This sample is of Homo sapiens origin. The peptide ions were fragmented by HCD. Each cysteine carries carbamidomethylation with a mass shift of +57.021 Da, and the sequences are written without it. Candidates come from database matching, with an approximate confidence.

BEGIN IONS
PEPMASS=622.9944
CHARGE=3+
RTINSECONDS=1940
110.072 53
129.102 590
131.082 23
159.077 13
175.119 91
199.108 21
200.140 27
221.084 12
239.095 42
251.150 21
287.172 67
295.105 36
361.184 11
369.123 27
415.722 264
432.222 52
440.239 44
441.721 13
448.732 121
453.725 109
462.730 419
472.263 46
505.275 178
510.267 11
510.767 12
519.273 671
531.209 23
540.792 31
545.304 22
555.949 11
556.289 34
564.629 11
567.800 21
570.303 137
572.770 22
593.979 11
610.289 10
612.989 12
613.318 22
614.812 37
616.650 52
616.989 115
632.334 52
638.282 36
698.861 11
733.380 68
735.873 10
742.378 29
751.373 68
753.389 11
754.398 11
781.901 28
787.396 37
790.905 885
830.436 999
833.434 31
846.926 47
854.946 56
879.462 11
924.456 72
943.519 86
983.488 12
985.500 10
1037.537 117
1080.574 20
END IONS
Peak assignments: 110.072 immonium H; 131.082 a2; 159.077 b2; 175.119 y1; 199.108 int PT; 200.140 int AK; 251.150 int HL; 287.172 b3; 361.184 y3; 415.722 y8++; 432.222 y4; 453.725 b9-H2O++; 462.730 b9++; 472.263 y9++; 510.267 b10-H2O++; 510.767 b10-H2O++ M+1; 519.273 b10++; 540.792 y10++; 545.304 y5; 567.800 b11++; 570.303 y16+++; 593.979 y17+++; 616.989 parent-H2O+++; 632.334 y6; 698.861 y13++; 733.380 y7; 742.378 y14++; 781.901 y15-H2O++; 787.396 b8; 790.905 y15++; 830.436 y8; 846.926 b17++; 854.946 y16++; 924.456 b9; 943.519 y9; 1037.537 b10; 1080.574 y10
Peptide call: SAKPSQTSHLPTSLAADR - 99%
Mods: none | Chemical formula: C78H131N25O28 | Calculated monoisotopic mass: 1865.9595 Da | Error: +1.0 ppm | Matched intensity: 76% | Backbone bonds with an ion: 14 of 17 | Protein match: Uncharacterized protein C19orf44 (C19orf44, Q9H6X5) | Measured neutral mass: 1865.961 Da | Order not fixed by the main ion series: Q6-S8, A16-D17